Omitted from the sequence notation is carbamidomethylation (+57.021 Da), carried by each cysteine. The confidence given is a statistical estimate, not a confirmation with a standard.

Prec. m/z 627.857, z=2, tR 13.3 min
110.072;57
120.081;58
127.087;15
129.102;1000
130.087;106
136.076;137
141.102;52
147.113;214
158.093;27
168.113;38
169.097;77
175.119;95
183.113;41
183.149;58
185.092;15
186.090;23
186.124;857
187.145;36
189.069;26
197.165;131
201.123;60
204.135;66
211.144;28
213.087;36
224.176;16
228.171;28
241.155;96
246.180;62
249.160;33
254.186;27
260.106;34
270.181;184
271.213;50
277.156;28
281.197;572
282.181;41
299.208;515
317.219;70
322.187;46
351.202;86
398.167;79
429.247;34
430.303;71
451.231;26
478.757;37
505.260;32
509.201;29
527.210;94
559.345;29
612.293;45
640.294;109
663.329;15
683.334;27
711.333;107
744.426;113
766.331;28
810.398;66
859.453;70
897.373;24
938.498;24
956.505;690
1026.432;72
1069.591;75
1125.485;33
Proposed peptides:
1) GKLPDGQEIAVK (prob. 99%)
Theoretical neutral mass: 1253.6980 Da
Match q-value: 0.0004
Residues whose order the peaks leave open: G1-K2, G6-Q7
Fragment matches:
110.072;57 unassigned
120.081;58 unassigned
127.087;15 unassigned
129.102;1000 y1-H2O
130.087;106 y1-NH3
136.076;137 unassigned
141.102;52 unassigned
147.113;214 y1
158.093;27 unassigned
168.113;38 b2-H2O
169.097;77 b2-NH3
175.119;95 unassigned
183.113;41 unassigned
183.149;58 LP-CO internal
185.092;15 PD-CO internal
186.090;23 unassigned
186.124;857 b2
187.145;36 unassigned
189.069;26 unassigned
197.165;131 unassigned
201.123;60 unassigned
204.135;66 unassigned
211.144;28 LP internal
213.087;36 PD internal
224.176;16 unassigned
228.171;28 y2-H2O
241.155;96 unassigned
246.180;62 y2
249.160;33 unassigned
254.186;27 unassigned
260.106;34 unassigned
270.181;184 unassigned
271.213;50 a3
277.156;28 unassigned
281.197;572 b3-H2O
282.181;41 b3-NH3
299.208;515 b3
317.219;70 y3
322.187;46 unassigned
351.202;86 unassigned
398.167;79 PDGQ internal
429.247;34 unassigned
430.303;71 y4
451.231;26 unassigned
478.757;37 y9 2+
505.260;32 unassigned
509.201;29 unassigned
527.210;94 PDGQE internal
559.345;29 y5
612.293;45 unassigned
640.294;109 PDGQEI internal
663.329;15 unassigned
683.334;27 unassigned
711.333;107 unassigned
744.426;113 y7
766.331;28 unassigned
810.398;66 unassigned
859.453;70 y8
897.373;24 unassigned
938.498;24 b9
956.505;690 y9
1026.432;72 unassigned
1069.591;75 y10
1125.485;33 unassigned

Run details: Proteolysis was carried out with trypsin. Source instrument: Q Exactive.